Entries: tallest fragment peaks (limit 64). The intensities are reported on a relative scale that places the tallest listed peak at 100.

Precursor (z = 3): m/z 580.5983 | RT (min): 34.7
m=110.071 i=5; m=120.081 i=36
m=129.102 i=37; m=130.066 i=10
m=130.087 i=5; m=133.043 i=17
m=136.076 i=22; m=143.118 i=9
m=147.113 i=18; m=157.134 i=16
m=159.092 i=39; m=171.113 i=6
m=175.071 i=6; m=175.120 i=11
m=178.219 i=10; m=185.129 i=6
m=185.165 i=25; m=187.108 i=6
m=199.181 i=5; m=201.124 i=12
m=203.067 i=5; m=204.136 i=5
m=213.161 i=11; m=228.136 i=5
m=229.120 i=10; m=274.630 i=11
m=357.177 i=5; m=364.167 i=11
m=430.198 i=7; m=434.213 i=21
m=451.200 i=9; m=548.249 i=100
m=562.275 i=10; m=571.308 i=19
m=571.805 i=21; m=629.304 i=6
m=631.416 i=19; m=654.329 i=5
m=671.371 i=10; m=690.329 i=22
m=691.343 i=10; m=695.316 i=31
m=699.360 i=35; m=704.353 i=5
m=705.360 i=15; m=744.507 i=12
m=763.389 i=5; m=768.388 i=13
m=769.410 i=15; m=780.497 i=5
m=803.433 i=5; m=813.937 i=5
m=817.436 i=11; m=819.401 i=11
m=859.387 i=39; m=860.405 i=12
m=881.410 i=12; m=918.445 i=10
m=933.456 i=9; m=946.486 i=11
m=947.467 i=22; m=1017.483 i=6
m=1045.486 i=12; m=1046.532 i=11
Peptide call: NRYPPAC[+57.0215]WFPSC[+57.0215]GK
Chance of being right: 0.99
Chemical formula: C78H110N22O20S2
Monoisotopic mass: 1738.7708 Da
Share of listed intensity explained: 54%
Backbone bonds with an ion: 10 of 13
Neutral mass: 1738.773 Da
Residues whose order the peaks leave open: N1-R2, P4-A6
Annotated peaks: 548.249 y5, 159.092 imm W, 859.387 b7, 129.102 y1-H2O, 120.081 imm F, 699.360 b6, 695.316 y6, 136.076 b2^2+, 434.213 b3, 147.113 y1, 133.043 imm C(cam), 881.410 y7, 860.405 b7 isotope, 1045.486 b8, 364.167 y3, 274.630 y5^2+, 671.371 a6, 451.200 y4, 430.198 b7^2+, 1017.483 a8, 187.108 y2-NH3, 130.087 y1-NH3, 204.136 y2

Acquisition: Sample details: run type: standard; material: synthetic tryptic peptide pool. Note that the data were acquired on Orbitrap Fusion ETD with HCD fragmentation. The sample consists of synthetic peptides.